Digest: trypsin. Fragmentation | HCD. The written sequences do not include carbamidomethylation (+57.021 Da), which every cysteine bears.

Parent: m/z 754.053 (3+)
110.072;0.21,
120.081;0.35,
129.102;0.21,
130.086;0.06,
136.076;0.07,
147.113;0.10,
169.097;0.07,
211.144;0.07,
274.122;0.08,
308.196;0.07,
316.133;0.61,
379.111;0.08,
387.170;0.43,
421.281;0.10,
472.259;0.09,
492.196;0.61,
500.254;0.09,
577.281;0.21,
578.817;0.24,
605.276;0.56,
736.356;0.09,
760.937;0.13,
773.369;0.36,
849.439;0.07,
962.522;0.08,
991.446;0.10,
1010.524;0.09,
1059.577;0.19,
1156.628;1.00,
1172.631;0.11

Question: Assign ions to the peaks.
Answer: 147.113 -> y1, 736.356 -> y6, 849.439 -> y7, 962.522 -> y8, 1059.577 -> y9, 1156.628 -> y10, 578.817 -> y10++, 274.122 -> b2, 492.196 -> b4, 605.276 -> b5, 773.369 -> b7, 991.446 -> b9, 129.102 -> y1-H2O, 130.086 -> y1-NH3, 577.281 -> a5, 169.097 -> internal-PA, 211.144 -> internal-IP, 308.196 -> internal-IPP, 316.133 -> internal-PAM(ox), 379.111 -> internal-CM(ox)A, 387.170 -> internal-PAM(ox)A, 421.281 -> internal-IPPL, 500.254 -> internal-PAM(ox)AI

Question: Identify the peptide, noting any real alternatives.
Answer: ICM(ox)AIPAM(ox)AIPPLIMDTLEK - confident